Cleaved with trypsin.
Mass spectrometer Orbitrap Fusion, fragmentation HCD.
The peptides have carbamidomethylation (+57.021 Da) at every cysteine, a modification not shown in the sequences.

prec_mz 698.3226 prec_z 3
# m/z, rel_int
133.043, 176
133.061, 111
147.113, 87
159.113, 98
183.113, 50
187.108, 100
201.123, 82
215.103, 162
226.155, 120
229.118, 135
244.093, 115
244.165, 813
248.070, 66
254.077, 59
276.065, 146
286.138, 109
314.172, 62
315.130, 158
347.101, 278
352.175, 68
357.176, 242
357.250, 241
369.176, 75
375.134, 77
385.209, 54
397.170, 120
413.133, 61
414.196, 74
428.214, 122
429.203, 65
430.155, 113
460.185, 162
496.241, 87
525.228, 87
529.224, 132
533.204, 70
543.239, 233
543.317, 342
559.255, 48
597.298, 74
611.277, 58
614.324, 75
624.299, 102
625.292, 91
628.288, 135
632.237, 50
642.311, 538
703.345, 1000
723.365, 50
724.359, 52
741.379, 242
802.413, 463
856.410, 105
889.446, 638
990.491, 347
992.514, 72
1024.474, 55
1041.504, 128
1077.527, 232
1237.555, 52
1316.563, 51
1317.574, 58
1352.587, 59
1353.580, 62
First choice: LDQADVVDCSTSVCGELPK
Conf.: secure
Not ruled out: none found
Neutral mass: 2091.946 Da; Order not shown by the fragments: L1-D2, G15-E16
Ion assignments: 133.043 = Imm-C(cam), 147.113 = y1, 159.113 = internal-SV-CO, 187.108 = internal-SV, 201.123 = a2, 215.103 = internal-DV, 226.155 = y2-H2O, 229.118 = b2, 244.093 = internal-DQ, 244.165 = y2, 248.070 = internal-CS, 276.065 = internal-DC, 286.138 = internal-ADV, 314.172 = internal-DVV, 315.130 = internal-DQA, 347.101 = internal-CGE, 352.175 = y6 2+, 357.176 = b3, 357.250 = y3, 375.134 = internal-VDC, 385.209 = internal-ADVV, 414.196 = internal-QADV, 428.214 = b4, 430.155 = internal-DQAD, 460.185 = internal-CGEL, 525.228 = b5-H2O, 543.239 = b5, 543.317 = y5, 624.299 = b6-H2O, 642.311 = b6, 703.345 = y6, 723.365 = b7-H2O, 724.359 = b7-NH3, 741.379 = b7, 802.413 = y7, 856.410 = b8, 889.446 = y8, 990.491 = y9, 1077.527 = y10, 1237.555 = y11, 1352.587 = y12, 1353.580 = y12 iso1